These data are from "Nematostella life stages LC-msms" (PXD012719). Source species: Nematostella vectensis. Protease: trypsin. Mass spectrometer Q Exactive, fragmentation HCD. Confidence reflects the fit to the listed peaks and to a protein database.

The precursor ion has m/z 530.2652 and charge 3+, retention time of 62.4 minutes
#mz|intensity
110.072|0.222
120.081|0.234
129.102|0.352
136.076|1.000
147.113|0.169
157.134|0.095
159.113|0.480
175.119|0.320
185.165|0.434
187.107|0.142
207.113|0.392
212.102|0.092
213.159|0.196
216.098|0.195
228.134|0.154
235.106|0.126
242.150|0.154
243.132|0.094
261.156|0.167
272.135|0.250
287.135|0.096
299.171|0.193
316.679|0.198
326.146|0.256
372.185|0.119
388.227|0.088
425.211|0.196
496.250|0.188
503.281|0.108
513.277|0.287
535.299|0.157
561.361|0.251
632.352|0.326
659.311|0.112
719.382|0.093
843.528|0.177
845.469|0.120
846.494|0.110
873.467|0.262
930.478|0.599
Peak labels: Imm-H = 110.072 | Imm-F = 120.081 | Imm-Y = 136.076 | y1 = 175.119 | a2 = 207.113 | internal PN = 212.102 | b2 = 235.106 | y5(2+) = 316.679 | internal STH = 326.146 | y3 = 388.227 | internal STHV = 425.211 | y4 = 535.299 | y5 = 632.352 | b6 = 659.311 | y6 = 719.382 | y8 = 930.478
Best match: YASTHVPNSPFNVR
Estimated probability: 0.99
Modified residues: none
Chemical formula: C71H105N21O21
Calculated mass: 1587.7794 Da
Matched intensity: 48%
Bond coverage: 7 of 13
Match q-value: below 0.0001
Neutral mass: 1587.774 Da